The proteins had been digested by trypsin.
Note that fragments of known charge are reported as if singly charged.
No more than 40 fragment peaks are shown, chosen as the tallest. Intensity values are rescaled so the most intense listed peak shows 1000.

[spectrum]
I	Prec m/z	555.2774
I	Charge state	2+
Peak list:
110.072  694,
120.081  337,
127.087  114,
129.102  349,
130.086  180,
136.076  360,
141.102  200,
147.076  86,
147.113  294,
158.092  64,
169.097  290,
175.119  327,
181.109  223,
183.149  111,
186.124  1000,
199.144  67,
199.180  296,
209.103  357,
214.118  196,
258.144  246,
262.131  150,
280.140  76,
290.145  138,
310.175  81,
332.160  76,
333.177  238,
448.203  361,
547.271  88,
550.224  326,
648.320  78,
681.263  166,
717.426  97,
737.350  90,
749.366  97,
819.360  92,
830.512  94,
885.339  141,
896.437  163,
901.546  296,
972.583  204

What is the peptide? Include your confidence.
NVFTTVDGEK (99%)

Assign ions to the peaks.
147.113 is y1, 333.177 is y3, 448.203 is y4, 547.271 is y5, 648.320 is y6, 749.366 is y7, 896.437 is y8, 214.118 is b2, 129.102 is y1-H2O, 130.086 is y1-NH3, 258.144 is y2-H2O, 186.124 is a2, 120.081 is imm(F)

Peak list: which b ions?
b2.